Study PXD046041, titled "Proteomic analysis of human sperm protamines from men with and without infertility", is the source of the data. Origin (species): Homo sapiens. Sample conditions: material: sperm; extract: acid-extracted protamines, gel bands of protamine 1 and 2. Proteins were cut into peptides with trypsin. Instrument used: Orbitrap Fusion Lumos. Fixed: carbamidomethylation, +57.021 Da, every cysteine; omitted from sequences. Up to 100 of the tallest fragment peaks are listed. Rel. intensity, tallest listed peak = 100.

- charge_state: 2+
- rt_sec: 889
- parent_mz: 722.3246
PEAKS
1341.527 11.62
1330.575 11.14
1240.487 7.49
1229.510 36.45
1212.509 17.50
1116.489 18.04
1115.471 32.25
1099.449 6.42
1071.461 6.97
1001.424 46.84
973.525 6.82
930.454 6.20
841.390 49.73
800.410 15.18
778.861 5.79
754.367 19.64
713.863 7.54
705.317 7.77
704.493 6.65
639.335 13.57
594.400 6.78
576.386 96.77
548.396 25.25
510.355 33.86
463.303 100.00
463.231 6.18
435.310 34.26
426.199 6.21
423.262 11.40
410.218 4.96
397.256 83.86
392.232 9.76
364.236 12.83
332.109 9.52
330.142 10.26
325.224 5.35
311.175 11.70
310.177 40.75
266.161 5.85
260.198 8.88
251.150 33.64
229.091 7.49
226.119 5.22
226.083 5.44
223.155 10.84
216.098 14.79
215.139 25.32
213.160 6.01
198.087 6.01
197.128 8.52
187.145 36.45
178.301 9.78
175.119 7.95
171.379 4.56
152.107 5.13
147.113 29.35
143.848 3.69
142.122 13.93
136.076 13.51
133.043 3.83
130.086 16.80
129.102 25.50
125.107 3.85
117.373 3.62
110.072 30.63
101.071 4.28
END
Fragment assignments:
mz,ion
147.113,y1 +K
310.177,y2 +Y
423.262,y3 +L
639.335,y5 +ES
754.367,y6 +D
841.390,y7 +S
1001.424,y8 +C
1115.471,y9 +N
1229.510,y10 +N
1330.575,y11 +T
215.139,b2 +LT
129.102,y1-H2O
130.086,y1-NH3
197.128,b2-H2O
311.175,b3-H2O
426.199,b4-NH3
187.145,a2
330.142,TNN internal
332.109,SDE internal
133.043,immonium C(cam)
136.076,immonium Y
Peptide: LTNNCSDESLYK
Confidence: high
PTMs: only the fixed ones | Calculated monoisotopic mass: 1442.6348 Da | Cleavages seen: 10 of 11 | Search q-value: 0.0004 | Protein: Sperm-associated microtubule inner protein 10 (SPMIP10, Q6ZNM6) | Residues: 14-25 | Species: Homo sapiens | Observed mass: 1442.635 Da